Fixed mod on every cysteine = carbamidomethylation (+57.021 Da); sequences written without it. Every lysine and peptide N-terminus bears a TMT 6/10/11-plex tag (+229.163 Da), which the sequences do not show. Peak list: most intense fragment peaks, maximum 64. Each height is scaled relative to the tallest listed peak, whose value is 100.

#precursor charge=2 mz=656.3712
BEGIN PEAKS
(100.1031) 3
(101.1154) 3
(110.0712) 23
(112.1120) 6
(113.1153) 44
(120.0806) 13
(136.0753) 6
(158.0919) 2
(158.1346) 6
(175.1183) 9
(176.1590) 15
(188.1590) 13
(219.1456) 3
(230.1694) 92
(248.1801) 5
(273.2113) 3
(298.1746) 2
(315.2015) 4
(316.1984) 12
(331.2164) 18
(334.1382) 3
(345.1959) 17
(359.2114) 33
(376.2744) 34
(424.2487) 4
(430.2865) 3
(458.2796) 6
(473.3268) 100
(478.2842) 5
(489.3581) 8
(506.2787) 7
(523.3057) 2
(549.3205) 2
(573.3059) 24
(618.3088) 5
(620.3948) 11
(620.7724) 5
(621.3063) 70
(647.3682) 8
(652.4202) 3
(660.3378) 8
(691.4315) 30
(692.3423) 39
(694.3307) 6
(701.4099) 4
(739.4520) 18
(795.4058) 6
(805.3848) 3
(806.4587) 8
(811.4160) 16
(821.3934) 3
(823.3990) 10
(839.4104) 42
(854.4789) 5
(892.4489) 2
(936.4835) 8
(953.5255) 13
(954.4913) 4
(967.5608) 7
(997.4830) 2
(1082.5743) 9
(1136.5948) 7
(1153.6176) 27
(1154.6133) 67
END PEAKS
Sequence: EFDAFPK (0.99)
Modifications: only the fixed ones
Elemental formula: C57[13C]8H96N10[15N]2O16
Precursor error: +0.2 ppm
Matched intensity: 56%
Cleavages seen: 6 of 6
Measured neutral mass: 1310.728 Da
Order not fixed by the main ion series: none
Ion assignments: Imm-F = 120.0806 | tag ion = 230.1694 | a1 = 331.2164 | internal FDA = 334.1382 | b1 = 359.2114 | y1 = 376.2744 | y2 = 473.3268 | a2 = 478.2842 | b2 = 506.2787 | y3 = 620.3948 | b3 = 621.3063 | precursor-H2O^2 = 647.3682 | y4 = 691.4315 | b4 = 692.3423 | y5 = 806.4587 | a5 = 811.4160 | b5-H2O = 821.3934 | b5 = 839.4104 | y6 = 953.5255

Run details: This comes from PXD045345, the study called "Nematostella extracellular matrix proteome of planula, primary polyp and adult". The sample was obtained from Nematostella vectensis. The digestion used trypsin. For these measurements the instrument was Q Exactive.